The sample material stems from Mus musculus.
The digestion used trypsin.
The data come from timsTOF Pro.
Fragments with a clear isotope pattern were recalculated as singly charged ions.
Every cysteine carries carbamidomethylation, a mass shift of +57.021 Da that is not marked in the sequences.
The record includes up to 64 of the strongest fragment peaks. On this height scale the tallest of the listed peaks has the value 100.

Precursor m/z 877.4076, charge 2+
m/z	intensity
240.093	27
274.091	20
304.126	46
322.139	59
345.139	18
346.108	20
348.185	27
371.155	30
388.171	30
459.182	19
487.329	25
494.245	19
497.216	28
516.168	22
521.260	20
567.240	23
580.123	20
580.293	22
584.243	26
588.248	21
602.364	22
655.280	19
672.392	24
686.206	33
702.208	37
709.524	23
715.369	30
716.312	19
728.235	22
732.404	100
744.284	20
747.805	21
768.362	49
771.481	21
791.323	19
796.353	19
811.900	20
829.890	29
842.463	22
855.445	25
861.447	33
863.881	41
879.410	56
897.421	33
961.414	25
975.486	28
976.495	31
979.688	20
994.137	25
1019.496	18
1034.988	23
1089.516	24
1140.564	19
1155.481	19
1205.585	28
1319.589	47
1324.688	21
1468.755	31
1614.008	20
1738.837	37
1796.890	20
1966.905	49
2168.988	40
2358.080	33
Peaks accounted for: 487.329 (y4); 732.404 (y6); 861.447 (y7); 975.486 (y8); 1089.516 (y9); 1319.589 (y11); 322.139 (b3); 715.369 (y6-NH3); 304.126 (b3-H2O); 976.495 (y8+i)
Peptide matches: {"SSFIDDNNEMNLNIK": 0.99}
Calculated monoisotopic mass: 1752.7989 Da
Mass error: +1.0 ppm
Share of listed intensity explained: 23%
Backbone bonds with an ion: 7 of 14
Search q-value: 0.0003
From protein: Serine/threonine-protein kinase 33 (Stk33, Q924X7)
Species: Mus musculus
Precursor neutral mass: 1752.801 Da
Residues whose order the peaks leave open: S1-F3, M10-N11, L12-K15